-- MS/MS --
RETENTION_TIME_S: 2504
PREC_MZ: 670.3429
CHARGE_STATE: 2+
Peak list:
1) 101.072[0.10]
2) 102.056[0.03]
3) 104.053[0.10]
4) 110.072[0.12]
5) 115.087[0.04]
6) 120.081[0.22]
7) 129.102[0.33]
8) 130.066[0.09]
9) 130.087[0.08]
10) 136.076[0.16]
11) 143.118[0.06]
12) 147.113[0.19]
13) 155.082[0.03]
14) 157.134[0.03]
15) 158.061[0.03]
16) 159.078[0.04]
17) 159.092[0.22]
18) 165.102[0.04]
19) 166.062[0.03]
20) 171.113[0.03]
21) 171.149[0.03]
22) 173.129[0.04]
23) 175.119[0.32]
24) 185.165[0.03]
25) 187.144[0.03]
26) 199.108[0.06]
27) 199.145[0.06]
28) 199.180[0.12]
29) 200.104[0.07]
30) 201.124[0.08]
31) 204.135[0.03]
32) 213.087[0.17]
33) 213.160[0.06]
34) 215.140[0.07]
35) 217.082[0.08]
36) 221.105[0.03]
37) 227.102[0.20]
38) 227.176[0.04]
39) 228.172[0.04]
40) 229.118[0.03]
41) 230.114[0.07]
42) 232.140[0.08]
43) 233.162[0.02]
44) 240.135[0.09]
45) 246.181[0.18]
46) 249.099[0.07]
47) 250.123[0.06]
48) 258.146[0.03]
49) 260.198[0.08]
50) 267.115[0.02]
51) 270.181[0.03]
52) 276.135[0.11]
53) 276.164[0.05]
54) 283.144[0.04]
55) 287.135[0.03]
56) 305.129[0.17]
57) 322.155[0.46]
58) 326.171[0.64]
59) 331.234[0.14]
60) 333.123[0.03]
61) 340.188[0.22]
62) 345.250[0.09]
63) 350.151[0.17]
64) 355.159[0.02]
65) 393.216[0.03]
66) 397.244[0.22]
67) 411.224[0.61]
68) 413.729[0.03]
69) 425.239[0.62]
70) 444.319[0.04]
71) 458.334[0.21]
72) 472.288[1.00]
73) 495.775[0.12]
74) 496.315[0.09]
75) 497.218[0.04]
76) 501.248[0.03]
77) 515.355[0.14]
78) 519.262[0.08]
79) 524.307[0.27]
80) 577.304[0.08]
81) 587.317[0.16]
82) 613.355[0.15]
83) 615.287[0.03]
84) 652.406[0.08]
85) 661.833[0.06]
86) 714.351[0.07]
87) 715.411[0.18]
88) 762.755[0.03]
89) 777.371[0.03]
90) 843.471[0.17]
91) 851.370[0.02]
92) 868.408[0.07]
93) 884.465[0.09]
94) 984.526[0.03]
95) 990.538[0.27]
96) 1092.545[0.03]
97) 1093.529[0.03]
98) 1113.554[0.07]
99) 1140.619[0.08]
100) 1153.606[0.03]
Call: WYFQKDPTVR [0.99]
Mods: none
Precursor error: -0.6 ppm
Intensity explained: 33%
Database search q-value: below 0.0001
Organism: Myxococcus xanthus
Residues the ladder does not order: P7-V9
Matched peaks:
* 101.072 = immonium Q
* 120.081 = immonium F
* 136.076 = immonium Y
* 159.092 = immonium W
* 175.119 = y1
* 322.155 = a2
* 350.151 = b2
* 413.729 = y7-17^2+
* 472.288 = y4
* 495.775 = y8^2+
* 497.218 = b3
* 577.304 = y9^2+
* 587.317 = y5
* 661.833 = precursor-17^2+
* 715.411 = y6
* 843.471 = y7
* 851.370 = b6-17
* 868.408 = b6
* 990.538 = y8
* 1153.606 = y9

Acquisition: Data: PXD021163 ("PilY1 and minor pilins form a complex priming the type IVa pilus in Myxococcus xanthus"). The sample was obtained from Myxococcus xanthus DK 1622. Conditions of this sample: strain: DK1622 derivative. Protease for the digest: trypsin. Source instrument: Q Exactive.